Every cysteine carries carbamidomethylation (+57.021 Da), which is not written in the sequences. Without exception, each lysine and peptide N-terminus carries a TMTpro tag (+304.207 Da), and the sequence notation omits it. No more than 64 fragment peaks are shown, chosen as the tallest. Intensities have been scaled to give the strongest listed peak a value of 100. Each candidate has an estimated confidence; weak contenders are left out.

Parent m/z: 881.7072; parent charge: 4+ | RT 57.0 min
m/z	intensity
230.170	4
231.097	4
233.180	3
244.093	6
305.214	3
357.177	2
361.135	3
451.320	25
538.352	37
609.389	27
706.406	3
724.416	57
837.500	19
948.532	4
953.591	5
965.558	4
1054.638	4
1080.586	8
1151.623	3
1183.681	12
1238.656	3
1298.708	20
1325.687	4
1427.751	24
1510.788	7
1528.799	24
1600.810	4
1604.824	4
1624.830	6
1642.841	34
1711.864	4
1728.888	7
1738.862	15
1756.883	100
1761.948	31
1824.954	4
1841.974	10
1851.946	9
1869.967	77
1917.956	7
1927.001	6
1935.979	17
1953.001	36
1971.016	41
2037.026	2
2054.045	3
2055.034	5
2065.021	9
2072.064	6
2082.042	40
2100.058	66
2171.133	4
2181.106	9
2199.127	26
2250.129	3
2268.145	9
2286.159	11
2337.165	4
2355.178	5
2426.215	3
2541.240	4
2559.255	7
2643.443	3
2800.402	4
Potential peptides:
#1 SEKTEDETNNLTEVSSADQLDASK - 0.99
Mods: only the fixed ones | Molecular formula: C128[13C]21H246N32[15N]6O58 | Precursor error: +0.1 ppm | Explained intensity: 88% | Bond coverage: 21 of 23 | Source protein: WD repeat-containing protein 44 (Wdr44, Q9R037) | Organism: Rattus norvegicus | Residues whose order the peaks leave open: S1-K3
Fragment ions:
230.170	4	unknown
231.097	4	TE internal
233.180	3	unknown
244.093	6	DQ internal
305.214	3	whole tag
357.177	2	DQL internal
361.135	3	SSAD internal
451.320	25	y1
538.352	37	y2
609.389	27	y3
706.406	3	y4-H2O
724.416	57	y4
837.500	19	y5
948.532	4	y6-NH3
953.591	5	b3
965.558	4	y6
1054.638	4	b4
1080.586	8	y7
1151.623	3	y8
1183.681	12	b5
1238.656	3	y9
1298.708	20	b6
1325.687	4	y10
1427.751	24	b7
1510.788	7	b8-H2O
1528.799	24	b8
1600.810	4	unknown
1604.824	4	unknown
1624.830	6	b9-H2O
1642.841	34	b9
1711.864	4	unknown
1728.888	7	a10
1738.862	15	b10-H2O
1756.883	100	b10
1761.948	31	unknown
1824.954	4	unknown
1841.974	10	a11
1851.946	9	b11-H2O
1869.967	77	b11
1917.956	7	unknown
1927.001	6	unknown
1935.979	17	unknown
1953.001	36	b12-H2O
1971.016	41	b12
2037.026	2	unknown
2054.045	3	unknown
2055.034	5	unknown
2065.021	9	unknown
2072.064	6	a13
2082.042	40	b13-H2O
2100.058	66	b13
2171.133	4	a14
2181.106	9	b14-H2O
2199.127	26	b14
2250.129	3	unknown
2268.145	9	b15-H2O
2286.159	11	b15
2337.165	4	unknown
2355.178	5	b16-H2O
2426.215	3	b17-H2O
2541.240	4	b18-H2O
2559.255	7	b18
2643.443	3	unknown
2800.402	4	b20

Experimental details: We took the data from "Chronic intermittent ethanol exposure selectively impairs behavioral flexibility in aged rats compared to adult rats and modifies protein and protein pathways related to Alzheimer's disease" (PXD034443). The sample was sourced from Rattus norvegicus. The sample: material: hippocampus; time: aged (70 weeks old at start); tmt mix: ethanol gavage and water gavage rats; fraction: 13. For digestion, trypsin was used. MS/MS acquired on Q Exactive HF.